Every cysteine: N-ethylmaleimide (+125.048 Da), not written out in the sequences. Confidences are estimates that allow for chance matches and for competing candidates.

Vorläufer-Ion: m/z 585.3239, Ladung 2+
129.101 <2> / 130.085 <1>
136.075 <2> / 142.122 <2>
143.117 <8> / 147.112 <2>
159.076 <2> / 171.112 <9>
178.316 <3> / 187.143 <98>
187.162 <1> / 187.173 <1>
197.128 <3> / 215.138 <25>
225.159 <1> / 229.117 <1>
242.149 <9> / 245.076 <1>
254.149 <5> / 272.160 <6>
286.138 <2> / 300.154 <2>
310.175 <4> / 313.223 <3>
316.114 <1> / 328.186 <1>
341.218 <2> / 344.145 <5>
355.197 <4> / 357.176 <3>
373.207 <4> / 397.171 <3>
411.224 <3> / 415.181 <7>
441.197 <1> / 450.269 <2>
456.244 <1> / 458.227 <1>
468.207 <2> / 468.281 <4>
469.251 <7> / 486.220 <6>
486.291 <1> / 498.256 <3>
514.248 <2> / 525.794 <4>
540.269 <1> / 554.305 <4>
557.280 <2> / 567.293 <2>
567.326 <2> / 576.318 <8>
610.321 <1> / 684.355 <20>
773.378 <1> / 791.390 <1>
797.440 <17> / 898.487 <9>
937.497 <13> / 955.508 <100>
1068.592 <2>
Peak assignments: 147.112 (y1) | 310.175 (y2) | 411.224 (y3) | 498.256 (y4) | 684.355 (y6) | 797.440 (y7) | 898.487 (y8) | 955.508 (y9) | 1068.592 (y10) | 215.138 (b2) | 272.160 (b3) | 373.207 (b4) | 486.291 (b5) | 129.101 (y1-H2O) | 130.085 (y1-NH3) | 937.497 (y9-H2O) | 469.251 (y9-H2O(2+)) | 525.794 (y10-H2O(2+)) | 197.128 (b2-H2O) | 254.149 (b3-H2O) | 355.197 (b4-H2O) | 468.281 (b5-H2O) | 187.143 (a2) | 576.318 (parent-H2O(2+)) | 143.117 (internal-LG-CO) | 159.076 (internal-GT) | 171.112 (internal-LG) | 136.075 (Imm-Y)
Possible peptides:
1. TLGTLVSSTYK (99%)
Elemental formula: C52H88N12O18
Share of listed intensity explained: 82%
Bonds covered: 9 of 10
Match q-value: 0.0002
Precursor neutral mass: 1168.633 Da
Order not fixed by the main ion series: V6-S7

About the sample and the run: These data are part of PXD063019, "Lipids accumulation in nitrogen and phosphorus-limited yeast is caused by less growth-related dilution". Species listed for the study: Yarrowia lipolytica and Rhodotorula toruloides. The sample: strain: IFO0880; material: cells; method: label-free data-dependent acquisition, Orbitrap Fusion Lumos. Protease used: trypsin. Fragmentation = HCD.